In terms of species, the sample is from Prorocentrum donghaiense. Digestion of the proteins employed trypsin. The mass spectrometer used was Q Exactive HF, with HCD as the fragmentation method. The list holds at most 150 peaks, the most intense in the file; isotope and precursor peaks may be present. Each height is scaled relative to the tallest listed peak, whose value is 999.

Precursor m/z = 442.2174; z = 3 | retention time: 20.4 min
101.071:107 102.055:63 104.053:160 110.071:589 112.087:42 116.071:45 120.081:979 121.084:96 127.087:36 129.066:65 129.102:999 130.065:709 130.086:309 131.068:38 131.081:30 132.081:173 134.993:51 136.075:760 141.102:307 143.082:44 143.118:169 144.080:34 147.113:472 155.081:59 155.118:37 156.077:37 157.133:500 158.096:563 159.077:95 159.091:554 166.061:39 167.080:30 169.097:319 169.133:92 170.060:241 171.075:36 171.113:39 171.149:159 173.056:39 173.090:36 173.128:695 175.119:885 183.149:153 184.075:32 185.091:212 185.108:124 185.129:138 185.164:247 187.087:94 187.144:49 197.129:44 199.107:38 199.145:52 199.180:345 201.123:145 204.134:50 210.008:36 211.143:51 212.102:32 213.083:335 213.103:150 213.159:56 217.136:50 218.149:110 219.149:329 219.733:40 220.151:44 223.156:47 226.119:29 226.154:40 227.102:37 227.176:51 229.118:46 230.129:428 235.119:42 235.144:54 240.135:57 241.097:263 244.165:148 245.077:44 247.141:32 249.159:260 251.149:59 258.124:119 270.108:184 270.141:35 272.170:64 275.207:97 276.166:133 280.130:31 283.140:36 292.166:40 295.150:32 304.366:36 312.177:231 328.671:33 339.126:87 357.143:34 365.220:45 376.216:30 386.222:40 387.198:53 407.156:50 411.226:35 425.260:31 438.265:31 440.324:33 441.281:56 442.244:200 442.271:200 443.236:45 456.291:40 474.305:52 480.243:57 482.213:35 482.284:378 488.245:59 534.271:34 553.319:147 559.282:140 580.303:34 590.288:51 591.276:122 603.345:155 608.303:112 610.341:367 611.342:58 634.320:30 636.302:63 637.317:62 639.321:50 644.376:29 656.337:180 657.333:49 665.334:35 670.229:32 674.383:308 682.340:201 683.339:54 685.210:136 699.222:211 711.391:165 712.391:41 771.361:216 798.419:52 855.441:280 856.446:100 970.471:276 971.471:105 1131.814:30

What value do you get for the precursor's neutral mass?
1323.630 Da; that is (m/z − 1.00728) times 3.

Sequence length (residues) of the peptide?
13 residues in total.

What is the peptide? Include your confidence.
* WAPDGSTGAGLHR [0.99]

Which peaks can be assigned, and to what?
175.119 = y(1); 312.177 = y(2); 425.260 = y(3); 482.284 = y(4); 553.319 = y(5); 610.341 = y(6); 711.391 = y(7); 798.419 = y(8); 855.441 = y(9); 970.471 = y(10); 258.124 = b(2); 295.150 = y(2)-NH3; 230.129 = a(2); 270.108 = internal-PDG; 357.143 = internal-PDGS; 110.071 = imm. H; 112.087 = imm. R-NH3; 159.091 = imm. W; 611.342 = y(6)+i; 712.391 = y(7)+i; 856.446 = y(9)+i; 971.471 = y(10)+i